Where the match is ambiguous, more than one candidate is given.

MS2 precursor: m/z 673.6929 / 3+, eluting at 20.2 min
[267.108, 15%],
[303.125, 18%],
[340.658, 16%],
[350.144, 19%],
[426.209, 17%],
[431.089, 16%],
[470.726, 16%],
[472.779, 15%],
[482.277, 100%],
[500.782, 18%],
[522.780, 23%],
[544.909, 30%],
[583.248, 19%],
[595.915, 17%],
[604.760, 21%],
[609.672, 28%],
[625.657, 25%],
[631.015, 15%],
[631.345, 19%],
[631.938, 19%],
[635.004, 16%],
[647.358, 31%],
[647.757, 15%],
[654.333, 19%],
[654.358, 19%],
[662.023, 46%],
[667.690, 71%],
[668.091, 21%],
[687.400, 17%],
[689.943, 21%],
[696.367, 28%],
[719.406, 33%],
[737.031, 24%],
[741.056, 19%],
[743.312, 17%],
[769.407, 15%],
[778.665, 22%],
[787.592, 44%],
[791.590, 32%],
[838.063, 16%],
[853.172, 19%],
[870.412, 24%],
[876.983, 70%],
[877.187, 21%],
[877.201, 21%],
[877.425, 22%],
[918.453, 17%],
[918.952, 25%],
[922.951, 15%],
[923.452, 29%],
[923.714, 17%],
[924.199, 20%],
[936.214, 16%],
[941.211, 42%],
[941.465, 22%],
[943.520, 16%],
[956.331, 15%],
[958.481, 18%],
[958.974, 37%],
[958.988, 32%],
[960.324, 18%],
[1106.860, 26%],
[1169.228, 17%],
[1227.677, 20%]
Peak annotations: y4 = 482.277 | y6 = 696.367 | y16 2+ = 876.983 | b2 = 267.108 | b5 = 583.248 | b6 2+ = 340.658 | b8 2+ = 470.726 | b14 2+ = 769.407 | b3-H2O = 350.144 | prec-H2O 3+ = 667.690
Candidate: EHTQSPIFVGKVVDPTHK
Confidence: fairly confident, 90%
Modifications: none | Theoretical neutral mass: 2018.0585 Da | Precursor mass error: -0.8 ppm | Order not fixed by the main ion series: E1-H2, T3-S5, I7-F8, V9-V12, V13-D14, P15-K18

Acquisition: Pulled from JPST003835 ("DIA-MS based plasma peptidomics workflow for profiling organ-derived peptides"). Origin (species): Mus musculus. Recorded for this sample: material: plasma; extract: endogenous peptide extract. No digest: the peptides were measured without adding a protease. Measurements were performed with timsTOF HT as the instrument.